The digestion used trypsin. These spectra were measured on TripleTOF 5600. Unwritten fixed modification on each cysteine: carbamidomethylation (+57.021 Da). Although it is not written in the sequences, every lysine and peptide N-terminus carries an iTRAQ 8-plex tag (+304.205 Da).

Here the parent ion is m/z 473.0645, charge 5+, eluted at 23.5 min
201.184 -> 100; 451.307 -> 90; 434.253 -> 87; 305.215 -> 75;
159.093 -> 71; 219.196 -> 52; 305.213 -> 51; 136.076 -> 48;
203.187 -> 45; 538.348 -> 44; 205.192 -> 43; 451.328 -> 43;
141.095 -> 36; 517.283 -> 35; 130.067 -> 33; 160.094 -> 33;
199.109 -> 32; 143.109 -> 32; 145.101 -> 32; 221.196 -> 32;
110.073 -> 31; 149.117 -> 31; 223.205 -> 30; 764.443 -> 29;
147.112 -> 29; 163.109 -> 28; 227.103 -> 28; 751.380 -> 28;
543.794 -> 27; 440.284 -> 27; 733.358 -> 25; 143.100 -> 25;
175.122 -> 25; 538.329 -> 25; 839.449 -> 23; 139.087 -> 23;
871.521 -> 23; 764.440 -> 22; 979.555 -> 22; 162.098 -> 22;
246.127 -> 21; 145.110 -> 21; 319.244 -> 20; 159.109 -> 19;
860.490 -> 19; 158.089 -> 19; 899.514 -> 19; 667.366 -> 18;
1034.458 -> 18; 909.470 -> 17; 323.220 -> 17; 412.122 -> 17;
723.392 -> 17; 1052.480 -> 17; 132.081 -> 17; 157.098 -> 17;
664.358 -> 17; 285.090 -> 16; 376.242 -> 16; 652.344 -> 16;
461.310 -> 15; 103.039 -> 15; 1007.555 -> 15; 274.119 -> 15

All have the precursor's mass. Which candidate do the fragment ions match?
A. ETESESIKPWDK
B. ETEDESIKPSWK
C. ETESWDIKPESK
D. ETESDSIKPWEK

ETESWDIKPESK, choice C. Count of matched b and y ions: 3 for A, 2 for B, 5 for C and 3 for D.

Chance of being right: 0.99
Assignments:
- 434.253: b(1)
- 159.093: immonium W
- 305.213: tag ion
- 538.348: y(2)
- 764.443: y(4)
- 751.380: b(4)
- 733.358: b(4)-H2O
- 839.449: b(9)-NH3++
- 1052.480: b(6)